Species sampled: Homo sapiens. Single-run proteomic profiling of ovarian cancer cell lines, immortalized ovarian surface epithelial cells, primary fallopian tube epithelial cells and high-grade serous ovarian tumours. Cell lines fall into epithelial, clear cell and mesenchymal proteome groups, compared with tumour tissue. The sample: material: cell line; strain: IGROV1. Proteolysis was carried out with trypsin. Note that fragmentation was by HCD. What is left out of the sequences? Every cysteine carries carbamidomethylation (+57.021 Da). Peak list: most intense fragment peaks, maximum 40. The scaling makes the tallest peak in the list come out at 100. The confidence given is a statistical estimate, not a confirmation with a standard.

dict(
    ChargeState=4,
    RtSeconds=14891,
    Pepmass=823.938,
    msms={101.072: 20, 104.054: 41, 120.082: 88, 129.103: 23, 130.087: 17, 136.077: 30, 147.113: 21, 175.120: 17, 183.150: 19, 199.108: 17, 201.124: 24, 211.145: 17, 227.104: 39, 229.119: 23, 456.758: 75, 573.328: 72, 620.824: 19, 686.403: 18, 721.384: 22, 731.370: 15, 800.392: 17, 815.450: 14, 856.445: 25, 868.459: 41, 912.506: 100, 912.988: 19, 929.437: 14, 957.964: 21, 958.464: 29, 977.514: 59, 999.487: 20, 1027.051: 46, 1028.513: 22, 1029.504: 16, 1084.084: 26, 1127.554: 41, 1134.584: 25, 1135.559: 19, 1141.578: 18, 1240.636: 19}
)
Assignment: LPPEVANFMQLVELDVSRNDIPEIPESIK (firm)
PTMs: none
Calculated monoisotopic mass: 3291.7061 Da
Intensity explained: 78%
Bonds covered: 15 of 28
Source protein: Protein scribble homolog (SCRIB, Q14160)
Precursor neutral mass: 3291.723 Da
Order not fixed by the main ion series: L1-P2, P3-N7, D15-D20, P25-I28
Peak annotations:
147.11  y(1)
573.33  y(5)
686.40  y(6)
815.45  y(7)
912.51  y(8)
456.76  y(8)++
856.45  y(15)++
912.99  y(16)++
977.51  y(17)++
1027.05  y(18)++
211.15  b(2)
721.38  b(7)
868.46  b(8)
999.49  b(9)
1127.55  b(10)
1240.64  b(11)
1134.58  b(20)++
129.10  y(1)-H2O
130.09  y(1)-NH3
183.15  a(2)
199.11  internal PE-CO
201.12  internal SI
227.10  internal PE
229.12  internal EV
101.07  immonium Q
104.05  immonium M
120.08  immonium F